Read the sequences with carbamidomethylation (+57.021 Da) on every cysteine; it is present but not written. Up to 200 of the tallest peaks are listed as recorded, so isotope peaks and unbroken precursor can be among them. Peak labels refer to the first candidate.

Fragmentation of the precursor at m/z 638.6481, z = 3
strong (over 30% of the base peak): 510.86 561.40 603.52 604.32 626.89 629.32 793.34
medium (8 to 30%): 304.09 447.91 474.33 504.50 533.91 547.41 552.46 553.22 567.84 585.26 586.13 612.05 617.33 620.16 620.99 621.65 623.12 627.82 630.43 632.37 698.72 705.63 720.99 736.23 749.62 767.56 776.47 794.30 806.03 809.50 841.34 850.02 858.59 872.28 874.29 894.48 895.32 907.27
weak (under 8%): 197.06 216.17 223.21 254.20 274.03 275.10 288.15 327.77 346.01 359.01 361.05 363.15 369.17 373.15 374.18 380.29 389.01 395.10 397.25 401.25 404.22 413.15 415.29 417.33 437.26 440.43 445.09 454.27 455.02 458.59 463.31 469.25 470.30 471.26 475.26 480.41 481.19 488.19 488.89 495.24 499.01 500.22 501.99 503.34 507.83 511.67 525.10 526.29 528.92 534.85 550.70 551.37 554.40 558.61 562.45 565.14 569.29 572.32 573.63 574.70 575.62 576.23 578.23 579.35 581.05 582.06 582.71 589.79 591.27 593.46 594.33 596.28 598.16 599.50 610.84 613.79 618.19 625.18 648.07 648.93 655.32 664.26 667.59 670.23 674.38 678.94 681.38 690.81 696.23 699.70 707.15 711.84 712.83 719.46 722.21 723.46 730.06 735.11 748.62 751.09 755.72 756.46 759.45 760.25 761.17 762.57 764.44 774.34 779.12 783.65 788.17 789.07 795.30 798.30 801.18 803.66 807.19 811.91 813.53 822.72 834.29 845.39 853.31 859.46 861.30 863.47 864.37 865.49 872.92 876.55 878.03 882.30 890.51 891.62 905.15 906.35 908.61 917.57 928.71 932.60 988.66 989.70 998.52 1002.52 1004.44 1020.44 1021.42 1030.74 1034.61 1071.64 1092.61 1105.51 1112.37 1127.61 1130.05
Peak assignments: 304.09 y2, 363.15 b3, 447.91 y8^2, 474.33 y4, 475.26 y4 isotope, 504.50 y9^2, 510.86 b9^2, 561.40 b10^2, 604.32 y5-NH3, 720.99 b13^2, 736.23 y6, 749.62 b14^2, 767.56 y14-H2O^2, 793.34 y7, 806.03 b15^2, 850.02 y15^2, 894.48 y8, 895.32 y8 isotope, 907.27 b8, 1020.44 b9
Leading candidate: NTFTSNELLTGDFGLER (very strong)
PTMs: none
Calculated monoisotopic mass: 1912.9167 Da
Intensity explained: 24%
Bond coverage: 9 of 16
Protein: Glutathione biosynthesis bifunctional protein GshAB (gshAB, A0ABT5UR98)

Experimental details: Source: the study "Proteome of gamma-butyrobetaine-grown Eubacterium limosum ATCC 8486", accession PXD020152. Source species: Eubacterium limosum. The sample: strain: ATCC 8486; genome: CP019962.1; material: cells; treatment: gamma-butyrobetaine as growth substrate; dose: 50 mM; medium: defined anaerobic low salt medium. For digestion, trypsin was used. The data come from Orbitrap Fusion. Low-resolution MS/MS; allow 0.5 m/z on fragment masses.